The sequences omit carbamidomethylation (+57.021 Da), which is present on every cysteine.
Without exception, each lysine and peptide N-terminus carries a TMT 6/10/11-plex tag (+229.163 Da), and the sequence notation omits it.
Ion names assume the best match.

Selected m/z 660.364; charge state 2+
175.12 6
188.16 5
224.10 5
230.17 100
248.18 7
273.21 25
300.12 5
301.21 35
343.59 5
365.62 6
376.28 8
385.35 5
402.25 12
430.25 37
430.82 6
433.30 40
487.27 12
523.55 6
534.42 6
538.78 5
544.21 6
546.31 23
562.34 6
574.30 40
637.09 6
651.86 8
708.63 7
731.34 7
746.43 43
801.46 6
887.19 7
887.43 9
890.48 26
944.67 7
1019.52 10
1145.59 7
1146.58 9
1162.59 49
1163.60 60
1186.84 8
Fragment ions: 376.28 [y1+] | 433.30 [y2+] | 562.34 [y3+] | 746.43 [y5+] | 890.48 [y7+] | 1019.52 [y8+] | 301.21 [b1+] | 430.25 [b2+] | 487.27 [b3+] | 574.30 [b4+] | 887.43 [b7+] | 273.21 [a1+] | 402.25 [a2+] | 546.31 [a4+] | 230.17 [tag ion]
Best hit: AEGSPSEGK 0.99
Mods: only the fixed ones
Theoretical neutral mass: 1318.7134 Da
Intensity explained: 62%
Source protein: Ribosome-binding protein 1 (RRBP1, Q9P2E9)
Protein's organism: Homo sapiens
Order not fixed by the main ion series: P5-S6

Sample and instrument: Organism of origin: Homo sapiens. Sample conditions: material: lung tissue; clinical group: never-smoker lung adenocarcinoma without EGFR or ALK alteration; extract: tryptic peptides, high-pH reversed-phase fraction, global proteome; fraction: 19. Cleavage enzyme: trypsin. Spectra were acquired by HCD fragmentation; the instrument was Q Exactive.